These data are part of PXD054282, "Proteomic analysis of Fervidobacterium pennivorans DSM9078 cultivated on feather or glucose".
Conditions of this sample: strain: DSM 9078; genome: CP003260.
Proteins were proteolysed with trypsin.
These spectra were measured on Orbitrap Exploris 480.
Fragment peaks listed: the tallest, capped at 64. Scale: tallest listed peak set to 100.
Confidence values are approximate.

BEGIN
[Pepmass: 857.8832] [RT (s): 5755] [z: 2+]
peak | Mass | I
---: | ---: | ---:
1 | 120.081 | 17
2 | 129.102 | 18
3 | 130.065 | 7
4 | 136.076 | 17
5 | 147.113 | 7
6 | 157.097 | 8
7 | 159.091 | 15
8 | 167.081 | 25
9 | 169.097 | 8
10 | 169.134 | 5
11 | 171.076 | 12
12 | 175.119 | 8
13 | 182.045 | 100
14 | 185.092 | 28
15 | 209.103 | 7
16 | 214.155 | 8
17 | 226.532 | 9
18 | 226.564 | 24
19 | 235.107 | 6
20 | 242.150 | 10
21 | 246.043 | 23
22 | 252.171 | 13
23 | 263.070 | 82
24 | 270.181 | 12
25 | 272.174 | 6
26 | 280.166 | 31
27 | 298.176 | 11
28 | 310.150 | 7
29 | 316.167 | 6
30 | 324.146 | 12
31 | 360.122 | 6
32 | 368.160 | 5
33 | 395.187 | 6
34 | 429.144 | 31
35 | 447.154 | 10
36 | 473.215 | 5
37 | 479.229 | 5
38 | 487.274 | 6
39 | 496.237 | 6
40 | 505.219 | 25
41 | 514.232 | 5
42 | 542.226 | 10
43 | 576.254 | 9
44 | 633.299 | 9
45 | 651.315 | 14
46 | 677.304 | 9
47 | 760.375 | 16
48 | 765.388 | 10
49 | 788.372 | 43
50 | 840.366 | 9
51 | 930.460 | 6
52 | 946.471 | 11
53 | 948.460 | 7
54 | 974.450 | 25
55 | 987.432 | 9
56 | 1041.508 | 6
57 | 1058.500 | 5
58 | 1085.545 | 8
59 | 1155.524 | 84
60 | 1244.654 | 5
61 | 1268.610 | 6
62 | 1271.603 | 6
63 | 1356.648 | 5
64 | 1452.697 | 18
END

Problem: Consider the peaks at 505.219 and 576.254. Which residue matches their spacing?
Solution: A residue mass of 71.037, that of alanine (A), matches the observed gap of 71.035.

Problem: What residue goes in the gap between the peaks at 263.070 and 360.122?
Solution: The residue mass of proline (P) is 97.053, which matches the gap of 97.052.

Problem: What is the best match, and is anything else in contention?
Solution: DM(+15.99)PSIPAFYTAHWY
How sure: 0.99

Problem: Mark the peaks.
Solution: 1155.524 y9+ | 263.070 b2+ | 280.166 int(PSI-H2O) | 429.144 b4-H2O+ | 505.219 y3+ | 1452.697 y12+ | 136.076 Imm-Y | 120.081 Imm-F | 159.091 Imm-W | 651.315 int(PAFYTA) | 298.176 int(PSI) | 542.226 b5-H2O+ | 447.154 b4+ | 840.366 y6+ | 987.432 y7+ | 576.254 y4+ | 677.304 y5+ | 310.150 int(TAH) | 316.167 int(PAF) | 360.122 b3+ | 496.237 b5-CH4SO+ | 1268.610 y10+ | 479.229 int(PAFY) | 368.160 y2+ | 473.215 int(YTAH)